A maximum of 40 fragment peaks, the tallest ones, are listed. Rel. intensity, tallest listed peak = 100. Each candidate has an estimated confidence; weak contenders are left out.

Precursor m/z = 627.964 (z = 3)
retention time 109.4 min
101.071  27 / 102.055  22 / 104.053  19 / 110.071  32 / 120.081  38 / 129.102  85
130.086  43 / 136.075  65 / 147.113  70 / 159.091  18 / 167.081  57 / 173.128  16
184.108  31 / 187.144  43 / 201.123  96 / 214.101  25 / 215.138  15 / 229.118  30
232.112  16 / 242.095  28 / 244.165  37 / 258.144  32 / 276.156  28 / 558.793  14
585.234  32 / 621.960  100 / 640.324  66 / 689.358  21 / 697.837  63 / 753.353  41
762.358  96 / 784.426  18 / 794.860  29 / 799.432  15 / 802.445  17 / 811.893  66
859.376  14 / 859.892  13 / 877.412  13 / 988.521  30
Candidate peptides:
* QMVEDYQWLRQEEK 99%
Chemical formula: C82H124N22O27S | Explained intensity: 78% | From protein: Protein-tyrosine kinase 2-beta (PTK2B, Q14289) | Organism: Homo sapiens | Observed mass: 1880.870 Da
Marked peaks: y1 = 147.113, y2 = 276.156, y5 = 689.358, y6 = 802.445, y7 = 988.521, y8(2+) = 558.793, y9(2+) = 640.324, y10(2+) = 697.837, y11(2+) = 762.358, y12(2+) = 811.893, y13(2+) = 877.412, y1-H2O = 129.102, y1-NH3 = 130.086, y2-H2O = 258.144, y6-H2O = 784.426, y11-H2O(2+) = 753.353, b2-H2O = 242.095, b5-H2O = 585.234, b12-H2O(2+) = 794.860, a1 = 101.071, a2 = 232.112, p-H2O(3+) = 621.960, internal VE-CO = 201.123, internal VE = 229.118, imm. E = 102.055, imm. M = 104.053, imm. Y = 136.075, imm. W = 159.091

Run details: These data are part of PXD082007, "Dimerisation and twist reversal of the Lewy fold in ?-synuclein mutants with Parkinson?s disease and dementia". Material from Homo sapiens was analysed. Proteins were digested with trypsin. The data were collected using HCD fragmentation.